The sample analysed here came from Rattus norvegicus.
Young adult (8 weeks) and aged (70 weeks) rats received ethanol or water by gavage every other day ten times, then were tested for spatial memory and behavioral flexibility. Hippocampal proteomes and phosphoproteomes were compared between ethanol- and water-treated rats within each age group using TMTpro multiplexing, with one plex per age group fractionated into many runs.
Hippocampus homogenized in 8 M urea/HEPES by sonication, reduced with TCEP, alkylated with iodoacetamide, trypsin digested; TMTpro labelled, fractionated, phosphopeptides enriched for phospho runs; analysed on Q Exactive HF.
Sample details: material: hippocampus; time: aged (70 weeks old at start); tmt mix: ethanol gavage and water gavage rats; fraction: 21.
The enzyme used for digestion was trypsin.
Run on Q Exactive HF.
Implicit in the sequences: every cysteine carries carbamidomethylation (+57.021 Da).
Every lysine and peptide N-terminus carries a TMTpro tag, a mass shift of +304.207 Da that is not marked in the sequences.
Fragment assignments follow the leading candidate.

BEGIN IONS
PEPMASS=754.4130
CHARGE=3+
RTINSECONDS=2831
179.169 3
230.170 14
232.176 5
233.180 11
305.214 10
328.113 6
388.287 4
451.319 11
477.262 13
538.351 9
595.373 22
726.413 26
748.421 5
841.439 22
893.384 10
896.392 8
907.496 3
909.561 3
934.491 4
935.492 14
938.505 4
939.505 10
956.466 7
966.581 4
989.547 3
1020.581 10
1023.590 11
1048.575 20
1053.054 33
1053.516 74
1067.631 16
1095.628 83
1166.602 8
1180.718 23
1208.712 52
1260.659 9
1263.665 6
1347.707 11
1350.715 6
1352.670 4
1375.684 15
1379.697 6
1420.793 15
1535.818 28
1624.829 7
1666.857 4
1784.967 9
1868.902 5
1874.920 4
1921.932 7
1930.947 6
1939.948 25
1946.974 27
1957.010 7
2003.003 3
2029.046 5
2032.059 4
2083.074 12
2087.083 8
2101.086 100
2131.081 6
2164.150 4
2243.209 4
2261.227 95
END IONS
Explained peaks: 305.214 is cleaved tag, 328.113 is int(PDD), 451.319 is y(1), 477.262 is b(2), 538.351 is y(2), 595.373 is y(3), 726.413 is y(4), 841.439 is y(5), 909.561 is b(3), 956.466 is y(6), 966.581 is b(4), 1053.516 is y(7), 1067.631 is a(5), 1095.628 is b(5), 1166.602 is y(8), 1180.718 is a(6), 1208.712 is b(6), 1352.670 is y(10), 1420.793 is b(8), 1535.818 is b(9), 1666.857 is b(10), 1784.967 is y(11), 2261.227 is prec
Interpretation: GDKGEIPDDMGSK, secure, 99%
PTMs: only the fixed ones
Elemental formula: C78[13C]21H164N18[15N]6O32S
Calculated mass: 2260.2191 Da
Mass error: -0.8 ppm
Intensity explained: 54%
Cleavages seen: 11 of 12
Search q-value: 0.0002
Observed mass: 2260.217 Da